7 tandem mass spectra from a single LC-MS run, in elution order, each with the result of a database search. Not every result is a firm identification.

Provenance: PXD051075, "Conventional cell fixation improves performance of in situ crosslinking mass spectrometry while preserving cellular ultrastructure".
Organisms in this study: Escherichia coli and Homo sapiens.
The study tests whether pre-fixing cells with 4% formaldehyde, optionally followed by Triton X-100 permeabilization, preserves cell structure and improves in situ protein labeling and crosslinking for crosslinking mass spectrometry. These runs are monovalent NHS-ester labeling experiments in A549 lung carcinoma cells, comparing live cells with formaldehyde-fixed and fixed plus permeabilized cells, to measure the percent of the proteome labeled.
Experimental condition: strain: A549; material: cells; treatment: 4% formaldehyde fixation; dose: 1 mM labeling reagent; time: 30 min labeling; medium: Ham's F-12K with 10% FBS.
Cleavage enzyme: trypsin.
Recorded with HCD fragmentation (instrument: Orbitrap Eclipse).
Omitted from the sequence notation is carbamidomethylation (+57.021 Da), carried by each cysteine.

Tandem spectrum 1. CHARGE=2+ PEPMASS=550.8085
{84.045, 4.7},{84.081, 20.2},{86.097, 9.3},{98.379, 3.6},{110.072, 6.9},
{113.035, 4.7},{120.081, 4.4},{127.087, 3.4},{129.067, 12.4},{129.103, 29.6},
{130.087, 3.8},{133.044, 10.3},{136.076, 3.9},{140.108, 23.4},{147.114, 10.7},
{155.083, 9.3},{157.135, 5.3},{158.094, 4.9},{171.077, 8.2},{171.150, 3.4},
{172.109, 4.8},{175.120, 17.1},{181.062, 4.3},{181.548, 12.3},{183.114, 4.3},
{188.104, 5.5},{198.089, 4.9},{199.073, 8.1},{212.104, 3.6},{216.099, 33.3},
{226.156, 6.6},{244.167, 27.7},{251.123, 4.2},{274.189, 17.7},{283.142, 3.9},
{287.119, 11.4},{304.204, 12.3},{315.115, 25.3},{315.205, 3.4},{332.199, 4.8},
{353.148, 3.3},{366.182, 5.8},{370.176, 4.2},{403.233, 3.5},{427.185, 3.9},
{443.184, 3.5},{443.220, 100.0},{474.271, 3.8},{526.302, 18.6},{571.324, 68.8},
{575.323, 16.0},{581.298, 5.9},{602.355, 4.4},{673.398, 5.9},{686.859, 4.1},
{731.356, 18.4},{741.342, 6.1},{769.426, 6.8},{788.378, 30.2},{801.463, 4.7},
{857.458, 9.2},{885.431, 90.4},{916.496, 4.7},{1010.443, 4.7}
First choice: K[+56.0262]FKDPNAPK
Reliability: 90%
Precursor mass error: -0.1 ppm
Bonds covered: 6 of 8
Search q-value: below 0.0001
Residues whose order the peaks leave open: K3-D4, P5-N6
Peak annotations:
{84.045, 4.7} <n/a>,{84.081, 20.2} <imm(K-NH3)>,{86.097, 9.3} <n/a>,{98.379, 3.6} <n/a>,{110.072, 6.9} <n/a>,
{113.035, 4.7} <n/a>,{120.081, 4.4} <imm(F)>,{127.087, 3.4} <n/a>,{129.067, 12.4} <n/a>,{129.103, 29.6} <y1-H2O>,
{130.087, 3.8} <y1-NH3>,{133.044, 10.3} <n/a>,{136.076, 3.9} <n/a>,{140.108, 23.4} <n/a>,{147.114, 10.7} <y1>,
{155.083, 9.3} <n/a>,{157.135, 5.3} <a1>,{158.094, 4.9} <n/a>,{171.077, 8.2} <n/a>,{171.150, 3.4} <n/a>,
{172.109, 4.8} <n/a>,{175.120, 17.1} <n/a>,{181.062, 4.3} <n/a>,{181.548, 12.3} <n/a>,{183.114, 4.3} <n/a>,
{188.104, 5.5} <n/a>,{198.089, 4.9} <n/a>,{199.073, 8.1} <n/a>,{212.104, 3.6} <n/a>,{216.099, 33.3} <n/a>,
{226.156, 6.6} <y2-H2O>,{244.167, 27.7} <y2>,{251.123, 4.2} <n/a>,{274.189, 17.7} <n/a>,{283.142, 3.9} <n/a>,
{287.119, 11.4} <n/a>,{304.204, 12.3} <a2>,{315.115, 25.3} <n/a>,{315.205, 3.4} <y3>,{332.199, 4.8} <b2>,
{353.148, 3.3} <n/a>,{366.182, 5.8} <n/a>,{370.176, 4.2} <n/a>,{403.233, 3.5} <n/a>,{427.185, 3.9} <n/a>,
{443.184, 3.5} <n/a>,{443.220, 100.0} <n/a>,{474.271, 3.8} <n/a>,{526.302, 18.6} <y5>,{571.324, 68.8} <n/a>,
{575.323, 16.0} <b4>,{581.298, 5.9} <n/a>,{602.355, 4.4} <n/a>,{673.398, 5.9} <n/a>,{686.859, 4.1} <n/a>,
{731.356, 18.4} <n/a>,{741.342, 6.1} <n/a>,{769.426, 6.8} <y7>,{788.378, 30.2} <n/a>,{801.463, 4.7} <n/a>,
{857.458, 9.2} <b7>,{885.431, 90.4} <n/a>,{916.496, 4.7} <y8>,{1010.443, 4.7} <n/a>

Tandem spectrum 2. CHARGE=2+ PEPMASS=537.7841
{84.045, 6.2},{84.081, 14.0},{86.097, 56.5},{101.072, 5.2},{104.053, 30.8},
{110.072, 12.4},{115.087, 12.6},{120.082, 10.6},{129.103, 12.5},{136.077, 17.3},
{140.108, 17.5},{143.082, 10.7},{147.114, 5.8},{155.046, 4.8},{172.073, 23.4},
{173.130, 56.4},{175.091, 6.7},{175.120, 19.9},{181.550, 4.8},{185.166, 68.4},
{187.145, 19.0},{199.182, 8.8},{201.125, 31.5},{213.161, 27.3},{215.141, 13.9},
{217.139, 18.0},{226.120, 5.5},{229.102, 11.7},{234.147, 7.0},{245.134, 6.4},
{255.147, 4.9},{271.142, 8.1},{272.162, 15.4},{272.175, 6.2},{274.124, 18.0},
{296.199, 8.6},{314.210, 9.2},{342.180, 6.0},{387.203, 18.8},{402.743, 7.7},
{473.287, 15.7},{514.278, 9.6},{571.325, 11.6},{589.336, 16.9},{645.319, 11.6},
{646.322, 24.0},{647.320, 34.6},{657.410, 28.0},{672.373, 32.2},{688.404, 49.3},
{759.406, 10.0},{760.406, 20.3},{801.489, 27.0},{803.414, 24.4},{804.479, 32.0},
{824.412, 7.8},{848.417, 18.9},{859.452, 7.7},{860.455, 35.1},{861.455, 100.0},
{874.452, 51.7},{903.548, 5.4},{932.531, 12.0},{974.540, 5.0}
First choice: SLAMTK[+56.0262]PDR
Reliability: 90%
Precursor mass error: -0.3 ppm
Bonds covered: 6 of 8
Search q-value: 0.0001
Residues whose order the peaks leave open: S1-L2, P7-D8
Peak annotations:
{84.045, 6.2} <n/a>,{84.081, 14.0} <n/a>,{86.097, 56.5} <imm(L/I)>,{101.072, 5.2} <n/a>,{104.053, 30.8} <imm(M)>,
{110.072, 12.4} <n/a>,{115.087, 12.6} <n/a>,{120.082, 10.6} <n/a>,{129.103, 12.5} <n/a>,{136.077, 17.3} <n/a>,
{140.108, 17.5} <n/a>,{143.082, 10.7} <n/a>,{147.114, 5.8} <n/a>,{155.046, 4.8} <n/a>,{172.073, 23.4} <n/a>,
{173.130, 56.4} <a2>,{175.091, 6.7} <n/a>,{175.120, 19.9} <y1>,{181.550, 4.8} <n/a>,{185.166, 68.4} <n/a>,
{187.145, 19.0} <n/a>,{199.182, 8.8} <n/a>,{201.125, 31.5} <b2>,{213.161, 27.3} <n/a>,{215.141, 13.9} <n/a>,
{217.139, 18.0} <n/a>,{226.120, 5.5} <n/a>,{229.102, 11.7} <n/a>,{234.147, 7.0} <n/a>,{245.134, 6.4} <n/a>,
{255.147, 4.9} <n/a>,{271.142, 8.1} <n/a>,{272.162, 15.4} <b3>,{272.175, 6.2} <n/a>,{274.124, 18.0} <n/a>,
{296.199, 8.6} <n/a>,{314.210, 9.2} <n/a>,{342.180, 6.0} <n/a>,{387.203, 18.8} <y3>,{402.743, 7.7} <n/a>,
{473.287, 15.7} <n/a>,{514.278, 9.6} <n/a>,{571.325, 11.6} <y4>,{589.336, 16.9} <n/a>,{645.319, 11.6} <n/a>,
{646.322, 24.0} <n/a>,{647.320, 34.6} <n/a>,{657.410, 28.0} <n/a>,{672.373, 32.2} <y5>,{688.404, 49.3} <n/a>,
{759.406, 10.0} <n/a>,{760.406, 20.3} <n/a>,{801.489, 27.0} <n/a>,{803.414, 24.4} <y6>,{804.479, 32.0} <n/a>,
{824.412, 7.8} <n/a>,{848.417, 18.9} <n/a>,{859.452, 7.7} <n/a>,{860.455, 35.1} <n/a>,{861.455, 100.0} <n/a>,
{874.452, 51.7} <y7>,{903.548, 5.4} <n/a>,{932.531, 12.0} <n/a>,{974.540, 5.0} <n/a>

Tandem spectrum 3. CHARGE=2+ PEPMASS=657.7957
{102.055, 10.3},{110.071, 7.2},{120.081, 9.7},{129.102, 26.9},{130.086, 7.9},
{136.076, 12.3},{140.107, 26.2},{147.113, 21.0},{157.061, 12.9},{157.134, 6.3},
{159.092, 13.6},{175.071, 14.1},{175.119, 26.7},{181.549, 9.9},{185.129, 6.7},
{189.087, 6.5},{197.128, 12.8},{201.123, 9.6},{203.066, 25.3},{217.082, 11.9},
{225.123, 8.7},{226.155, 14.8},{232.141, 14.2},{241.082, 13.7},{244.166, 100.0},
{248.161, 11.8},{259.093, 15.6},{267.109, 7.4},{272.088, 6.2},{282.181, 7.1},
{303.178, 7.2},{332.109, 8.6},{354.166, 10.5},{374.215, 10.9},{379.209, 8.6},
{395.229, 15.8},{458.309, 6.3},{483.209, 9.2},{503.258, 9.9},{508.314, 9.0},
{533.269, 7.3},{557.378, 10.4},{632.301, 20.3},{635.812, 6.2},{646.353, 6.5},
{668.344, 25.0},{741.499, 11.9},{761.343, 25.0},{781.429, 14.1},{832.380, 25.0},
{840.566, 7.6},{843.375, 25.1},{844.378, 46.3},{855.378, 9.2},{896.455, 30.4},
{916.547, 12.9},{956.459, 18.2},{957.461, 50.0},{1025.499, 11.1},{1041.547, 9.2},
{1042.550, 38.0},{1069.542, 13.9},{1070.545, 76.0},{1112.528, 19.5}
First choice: SDSEDICLFTK
Reliability: 90%
Precursor mass error: -3.1 ppm
Bonds covered: 9 of 10
Residues whose order the peaks leave open: S1-D2
Peak annotations:
{102.055, 10.3} <imm(E)>,{110.071, 7.2} <n/a>,{120.081, 9.7} <imm(F)>,{129.102, 26.9} <y1-H2O>,{130.086, 7.9} <y1-NH3>,
{136.076, 12.3} <n/a>,{140.107, 26.2} <n/a>,{147.113, 21.0} <y1>,{157.061, 12.9} <n/a>,{157.134, 6.3} <n/a>,
{159.092, 13.6} <n/a>,{175.071, 14.1} <a2>,{175.119, 26.7} <n/a>,{181.549, 9.9} <n/a>,{185.129, 6.7} <n/a>,
{189.087, 6.5} <n/a>,{197.128, 12.8} <n/a>,{201.123, 9.6} <n/a>,{203.066, 25.3} <b2>,{217.082, 11.9} <n/a>,
{225.123, 8.7} <n/a>,{226.155, 14.8} <n/a>,{232.141, 14.2} <n/a>,{241.082, 13.7} <n/a>,{244.166, 100.0} <n/a>,
{248.161, 11.8} <y2>,{259.093, 15.6} <n/a>,{267.109, 7.4} <n/a>,{272.088, 6.2} <b3-H2O>,{282.181, 7.1} <n/a>,
{303.178, 7.2} <n/a>,{332.109, 8.6} <int(DSE)>,{354.166, 10.5} <n/a>,{374.215, 10.9} <n/a>,{379.209, 8.6} <n/a>,
{395.229, 15.8} <y3>,{458.309, 6.3} <n/a>,{483.209, 9.2} <n/a>,{503.258, 9.9} <n/a>,{508.314, 9.0} <y4>,
{533.269, 7.3} <n/a>,{557.378, 10.4} <n/a>,{632.301, 20.3} <n/a>,{635.812, 6.2} <n/a>,{646.353, 6.5} <n/a>,
{668.344, 25.0} <y5>,{741.499, 11.9} <n/a>,{761.343, 25.0} <n/a>,{781.429, 14.1} <y6>,{832.380, 25.0} <n/a>,
{840.566, 7.6} <n/a>,{843.375, 25.1} <n/a>,{844.378, 46.3} <n/a>,{855.378, 9.2} <n/a>,{896.455, 30.4} <y7>,
{916.547, 12.9} <n/a>,{956.459, 18.2} <n/a>,{957.461, 50.0} <n/a>,{1025.499, 11.1} <y8>,{1041.547, 9.2} <n/a>,
{1042.550, 38.0} <n/a>,{1069.542, 13.9} <n/a>,{1070.545, 76.0} <n/a>,{1112.528, 19.5} <y9>

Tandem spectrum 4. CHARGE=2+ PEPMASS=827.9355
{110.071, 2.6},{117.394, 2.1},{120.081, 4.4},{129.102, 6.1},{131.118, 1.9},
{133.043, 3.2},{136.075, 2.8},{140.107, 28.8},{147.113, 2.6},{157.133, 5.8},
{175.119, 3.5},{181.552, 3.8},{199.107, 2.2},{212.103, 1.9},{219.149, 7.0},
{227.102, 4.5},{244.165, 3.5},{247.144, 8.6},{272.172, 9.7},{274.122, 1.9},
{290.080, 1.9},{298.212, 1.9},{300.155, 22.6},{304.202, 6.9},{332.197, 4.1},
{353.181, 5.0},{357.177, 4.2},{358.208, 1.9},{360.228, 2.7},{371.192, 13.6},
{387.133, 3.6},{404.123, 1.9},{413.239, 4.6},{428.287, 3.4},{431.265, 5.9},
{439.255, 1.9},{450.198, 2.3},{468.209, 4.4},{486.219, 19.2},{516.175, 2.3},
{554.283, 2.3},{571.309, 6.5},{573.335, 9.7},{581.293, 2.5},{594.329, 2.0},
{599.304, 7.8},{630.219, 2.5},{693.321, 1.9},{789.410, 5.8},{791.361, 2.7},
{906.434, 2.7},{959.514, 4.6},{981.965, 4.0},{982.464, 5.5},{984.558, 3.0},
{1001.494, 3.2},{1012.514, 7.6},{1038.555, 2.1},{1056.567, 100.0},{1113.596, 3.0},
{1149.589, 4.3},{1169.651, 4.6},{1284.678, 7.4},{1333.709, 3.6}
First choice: GEK[+56.0262]DIPGLTDTTVPR
Reliability: 90%
Precursor mass error: -0.6 ppm
Bonds covered: 8 of 14
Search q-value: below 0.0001
Residues whose order the peaks leave open: G1-K3, G7-L8, T9-D10, T11-V13
Peak annotations:
{110.071, 2.6} <n/a>,{117.394, 2.1} <n/a>,{120.081, 4.4} <n/a>,{129.102, 6.1} <n/a>,{131.118, 1.9} <n/a>,
{133.043, 3.2} <n/a>,{136.075, 2.8} <n/a>,{140.107, 28.8} <n/a>,{147.113, 2.6} <n/a>,{157.133, 5.8} <n/a>,
{175.119, 3.5} <y1>,{181.552, 3.8} <n/a>,{199.107, 2.2} <n/a>,{212.103, 1.9} <n/a>,{219.149, 7.0} <n/a>,
{227.102, 4.5} <n/a>,{244.165, 3.5} <n/a>,{247.144, 8.6} <n/a>,{272.172, 9.7} <y2>,{274.122, 1.9} <n/a>,
{290.080, 1.9} <n/a>,{298.212, 1.9} <n/a>,{300.155, 22.6} <int(K[+56.0262]D)>,{304.202, 6.9} <n/a>,{332.197, 4.1} <n/a>,
{353.181, 5.0} <b3-H2O>,{357.177, 4.2} <n/a>,{358.208, 1.9} <n/a>,{360.228, 2.7} <n/a>,{371.192, 13.6} <b3>,
{387.133, 3.6} <n/a>,{404.123, 1.9} <n/a>,{413.239, 4.6} <int(K[+56.0262]DI)>,{428.287, 3.4} <n/a>,{431.265, 5.9} <n/a>,
{439.255, 1.9} <n/a>,{450.198, 2.3} <n/a>,{468.209, 4.4} <b4-H2O>,{486.219, 19.2} <b4>,{516.175, 2.3} <n/a>,
{554.283, 2.3} <n/a>,{571.309, 6.5} <a5>,{573.335, 9.7} <y5>,{581.293, 2.5} <b5-H2O>,{594.329, 2.0} <n/a>,
{599.304, 7.8} <b5>,{630.219, 2.5} <n/a>,{693.321, 1.9} <n/a>,{789.410, 5.8} <y7>,{791.361, 2.7} <n/a>,
{906.434, 2.7} <n/a>,{959.514, 4.6} <y9>,{981.965, 4.0} <n/a>,{982.464, 5.5} <n/a>,{984.558, 3.0} <n/a>,
{1001.494, 3.2} <n/a>,{1012.514, 7.6} <n/a>,{1038.555, 2.1} <y10-H2O>,{1056.567, 100.0} <y10>,{1113.596, 3.0} <n/a>,
{1149.589, 4.3} <n/a>,{1169.651, 4.6} <y11>,{1284.678, 7.4} <y12>,{1333.709, 3.6} <n/a>

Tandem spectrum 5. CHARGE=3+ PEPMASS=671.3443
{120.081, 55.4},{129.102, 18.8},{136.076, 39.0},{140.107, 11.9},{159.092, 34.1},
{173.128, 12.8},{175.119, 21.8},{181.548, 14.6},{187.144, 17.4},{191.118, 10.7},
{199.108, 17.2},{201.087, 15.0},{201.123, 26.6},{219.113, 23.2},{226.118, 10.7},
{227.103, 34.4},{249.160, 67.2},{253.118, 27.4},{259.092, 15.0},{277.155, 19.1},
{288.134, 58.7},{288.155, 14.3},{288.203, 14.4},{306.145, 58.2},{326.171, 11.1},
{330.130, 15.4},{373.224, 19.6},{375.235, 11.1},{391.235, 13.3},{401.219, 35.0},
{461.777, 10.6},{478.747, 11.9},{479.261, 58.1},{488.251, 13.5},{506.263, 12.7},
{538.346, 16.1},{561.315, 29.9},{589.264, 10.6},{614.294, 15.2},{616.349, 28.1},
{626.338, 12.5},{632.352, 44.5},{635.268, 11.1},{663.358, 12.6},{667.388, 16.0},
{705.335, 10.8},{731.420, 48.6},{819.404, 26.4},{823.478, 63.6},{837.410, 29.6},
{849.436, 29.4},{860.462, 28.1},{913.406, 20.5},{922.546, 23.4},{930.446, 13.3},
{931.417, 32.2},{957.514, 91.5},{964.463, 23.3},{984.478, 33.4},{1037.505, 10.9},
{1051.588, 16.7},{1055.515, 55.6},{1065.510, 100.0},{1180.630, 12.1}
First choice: EK[+56.0262]THVADFAPEVAWVTR
Reliability: 70%
Peak annotations:
{120.081, 55.4} <imm(F)>,{129.102, 18.8} <n/a>,{136.076, 39.0} <n/a>,{140.107, 11.9} <n/a>,{159.092, 34.1} <imm(W)>,
{173.128, 12.8} <n/a>,{175.119, 21.8} <y1>,{181.548, 14.6} <n/a>,{187.144, 17.4} <n/a>,{191.118, 10.7} <n/a>,
{199.108, 17.2} <b3-H2O++>,{201.087, 15.0} <n/a>,{201.123, 26.6} <n/a>,{219.113, 23.2} <n/a>,{226.118, 10.7} <n/a>,
{227.103, 34.4} <n/a>,{249.160, 67.2} <n/a>,{253.118, 27.4} <n/a>,{259.092, 15.0} <n/a>,{277.155, 19.1} <n/a>,
{288.134, 58.7} <n/a>,{288.155, 14.3} <n/a>,{288.203, 14.4} <n/a>,{306.145, 58.2} <n/a>,{326.171, 11.1} <int(PEV)>,
{330.130, 15.4} <n/a>,{373.224, 19.6} <n/a>,{375.235, 11.1} <y3>,{391.235, 13.3} <n/a>,{401.219, 35.0} <n/a>,
{461.777, 10.6} <n/a>,{478.747, 11.9} <n/a>,{479.261, 58.1} <y8++>,{488.251, 13.5} <n/a>,{506.263, 12.7} <y9-NH3++>,
{538.346, 16.1} <n/a>,{561.315, 29.9} <y4>,{589.264, 10.6} <n/a>,{614.294, 15.2} <n/a>,{616.349, 28.1} <n/a>,
{626.338, 12.5} <n/a>,{632.352, 44.5} <y5>,{635.268, 11.1} <n/a>,{663.358, 12.6} <n/a>,{667.388, 16.0} <n/a>,
{705.335, 10.8} <n/a>,{731.420, 48.6} <y6>,{819.404, 26.4} <b14++>,{823.478, 63.6} <n/a>,{837.410, 29.6} <b7>,
{849.436, 29.4} <n/a>,{860.462, 28.1} <y7>,{913.406, 20.5} <n/a>,{922.546, 23.4} <n/a>,{930.446, 13.3} <n/a>,
{931.417, 32.2} <n/a>,{957.514, 91.5} <y8>,{964.463, 23.3} <n/a>,{984.478, 33.4} <b8>,{1037.505, 10.9} <b9-H2O>,
{1051.588, 16.7} <n/a>,{1055.515, 55.6} <b9>,{1065.510, 100.0} <n/a>,{1180.630, 12.1} <n/a>

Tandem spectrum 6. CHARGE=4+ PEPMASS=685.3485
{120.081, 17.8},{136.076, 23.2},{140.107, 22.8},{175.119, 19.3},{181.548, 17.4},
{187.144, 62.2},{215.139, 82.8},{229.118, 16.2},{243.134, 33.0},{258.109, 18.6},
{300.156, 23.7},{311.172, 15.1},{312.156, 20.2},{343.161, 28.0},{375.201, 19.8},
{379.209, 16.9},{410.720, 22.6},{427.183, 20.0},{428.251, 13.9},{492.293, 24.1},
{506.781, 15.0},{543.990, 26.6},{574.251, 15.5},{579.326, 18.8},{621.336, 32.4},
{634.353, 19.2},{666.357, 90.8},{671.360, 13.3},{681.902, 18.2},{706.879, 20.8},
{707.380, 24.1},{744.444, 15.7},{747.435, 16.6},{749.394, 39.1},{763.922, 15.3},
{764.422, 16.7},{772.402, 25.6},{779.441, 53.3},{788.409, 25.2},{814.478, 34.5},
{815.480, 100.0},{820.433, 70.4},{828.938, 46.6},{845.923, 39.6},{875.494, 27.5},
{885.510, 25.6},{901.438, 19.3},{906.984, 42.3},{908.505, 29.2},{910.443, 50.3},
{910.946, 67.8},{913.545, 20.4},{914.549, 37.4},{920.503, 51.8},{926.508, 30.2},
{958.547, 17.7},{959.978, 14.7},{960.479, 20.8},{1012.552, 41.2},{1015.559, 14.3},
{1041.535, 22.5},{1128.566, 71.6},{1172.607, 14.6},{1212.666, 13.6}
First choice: HQILEQAVEDYAETVHQLSK[+56.0262]TSR
Reliability: 80%
Peak annotations:
{120.081, 17.8} <n/a>,{136.076, 23.2} <imm(Y)>,{140.107, 22.8} <n/a>,{175.119, 19.3} <y1>,{181.548, 17.4} <n/a>,
{187.144, 62.2} <n/a>,{215.139, 82.8} <n/a>,{229.118, 16.2} <n/a>,{243.134, 33.0} <n/a>,{258.109, 18.6} <n/a>,
{300.156, 23.7} <int(AVE)>,{311.172, 15.1} <b5++>,{312.156, 20.2} <n/a>,{343.161, 28.0} <n/a>,{375.201, 19.8} <b6++>,
{379.209, 16.9} <b3>,{410.720, 22.6} <b7++>,{427.183, 20.0} <n/a>,{428.251, 13.9} <n/a>,{492.293, 24.1} <b4>,
{506.781, 15.0} <y8++>,{543.990, 26.6} <n/a>,{574.251, 15.5} <n/a>,{579.326, 18.8} <n/a>,{621.336, 32.4} <b5>,
{634.353, 19.2} <y5>,{666.357, 90.8} <n/a>,{671.360, 13.3} <y11++>,{681.902, 18.2} <n/a>,{706.879, 20.8} <y12++>,
{707.380, 24.1} <y12++ M+1>,{744.444, 15.7} <n/a>,{747.435, 16.6} <y6>,{749.394, 39.1} <b6>,{763.922, 15.3} <n/a>,
{764.422, 16.7} <n/a>,{772.402, 25.6} <n/a>,{779.441, 53.3} <n/a>,{788.409, 25.2} <y13++>,{814.478, 34.5} <n/a>,
{815.480, 100.0} <n/a>,{820.433, 70.4} <b7>,{828.938, 46.6} <n/a>,{845.923, 39.6} <y14++>,{875.494, 27.5} <y7>,
{885.510, 25.6} <n/a>,{901.438, 19.3} <y15-H2O++>,{906.984, 42.3} <n/a>,{908.505, 29.2} <n/a>,{910.443, 50.3} <y15++>,
{910.946, 67.8} <y15++ M+1>,{913.545, 20.4} <n/a>,{914.549, 37.4} <n/a>,{920.503, 51.8} <n/a>,{926.508, 30.2} <n/a>,
{958.547, 17.7} <n/a>,{959.978, 14.7} <y16++>,{960.479, 20.8} <y16++ M+1>,{1012.552, 41.2} <y8>,{1015.559, 14.3} <n/a>,
{1041.535, 22.5} <n/a>,{1128.566, 71.6} <n/a>,{1172.607, 14.6} <n/a>,{1212.666, 13.6} <y10>

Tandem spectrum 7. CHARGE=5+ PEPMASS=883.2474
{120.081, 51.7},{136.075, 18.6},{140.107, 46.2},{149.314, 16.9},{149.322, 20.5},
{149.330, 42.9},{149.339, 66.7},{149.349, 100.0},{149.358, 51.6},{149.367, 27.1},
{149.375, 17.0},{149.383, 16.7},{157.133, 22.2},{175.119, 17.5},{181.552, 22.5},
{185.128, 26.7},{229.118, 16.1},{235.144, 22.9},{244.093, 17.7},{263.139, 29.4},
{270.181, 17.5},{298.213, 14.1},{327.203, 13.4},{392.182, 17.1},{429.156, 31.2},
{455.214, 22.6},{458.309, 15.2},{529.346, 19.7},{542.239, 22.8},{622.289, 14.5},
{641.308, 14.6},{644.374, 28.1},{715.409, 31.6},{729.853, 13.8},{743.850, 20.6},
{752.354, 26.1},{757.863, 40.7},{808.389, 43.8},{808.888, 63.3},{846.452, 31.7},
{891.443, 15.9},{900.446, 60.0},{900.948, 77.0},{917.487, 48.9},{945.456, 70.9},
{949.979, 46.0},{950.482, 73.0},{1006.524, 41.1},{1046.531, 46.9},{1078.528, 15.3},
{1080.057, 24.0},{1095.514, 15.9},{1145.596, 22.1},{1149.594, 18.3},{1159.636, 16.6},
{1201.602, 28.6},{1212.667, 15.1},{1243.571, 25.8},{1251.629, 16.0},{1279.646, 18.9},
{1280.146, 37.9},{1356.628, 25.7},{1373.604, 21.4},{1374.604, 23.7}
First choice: YVEPIEDVPCGNIVGLVGVDQFLVK[+56.0262]TGTITTFEHAHNMR
Reliability: 40%
Peak annotations:
{120.081, 51.7} <imm(F)>,{136.075, 18.6} <imm(Y)>,{140.107, 46.2} <n/a>,{149.314, 16.9} <n/a>,{149.322, 20.5} <n/a>,
{149.330, 42.9} <n/a>,{149.339, 66.7} <n/a>,{149.349, 100.0} <n/a>,{149.358, 51.6} <n/a>,{149.367, 27.1} <n/a>,
{149.375, 17.0} <n/a>,{149.383, 16.7} <n/a>,{157.133, 22.2} <n/a>,{175.119, 17.5} <y1>,{181.552, 22.5} <n/a>,
{185.128, 26.7} <n/a>,{229.118, 16.1} <n/a>,{235.144, 22.9} <a2>,{244.093, 17.7} <n/a>,{263.139, 29.4} <b2>,
{270.181, 17.5} <int(IVG)>,{298.213, 14.1} <n/a>,{327.203, 13.4} <int(NIV)>,{392.182, 17.1} <b3>,{429.156, 31.2} <int(PCGN)>,
{455.214, 22.6} <int(PIED)>,{458.309, 15.2} <n/a>,{529.346, 19.7} <n/a>,{542.239, 22.8} <int(PCGNI)>,{622.289, 14.5} <y10++>,
{641.308, 14.6} <int(PCGNIV)>,{644.374, 28.1} <n/a>,{715.409, 31.6} <n/a>,{729.853, 13.8} <n/a>,{743.850, 20.6} <n/a>,
{752.354, 26.1} <n/a>,{757.863, 40.7} <y13++>,{808.389, 43.8} <y14++>,{808.888, 63.3} <y14++ M+1>,{846.452, 31.7} <n/a>,
{891.443, 15.9} <y15-H2O++>,{900.446, 60.0} <y15++>,{900.948, 77.0} <y15++ M+1>,{917.487, 48.9} <n/a>,{945.456, 70.9} <b8>,
{949.979, 46.0} <y16++>,{950.482, 73.0} <y16++ M+1>,{1006.524, 41.1} <y17++>,{1046.531, 46.9} <n/a>,{1078.528, 15.3} <n/a>,
{1080.057, 24.0} <y18++>,{1095.514, 15.9} <n/a>,{1145.596, 22.1} <n/a>,{1149.594, 18.3} <n/a>,{1159.636, 16.6} <n/a>,
{1201.602, 28.6} <y20++>,{1212.667, 15.1} <n/a>,{1243.571, 25.8} <y10>,{1251.629, 16.0} <n/a>,{1279.646, 18.9} <y22++>,
{1280.146, 37.9} <y22++ M+1>,{1356.628, 25.7} <n/a>,{1373.604, 21.4} <b12>,{1374.604, 23.7} <b12 M+1>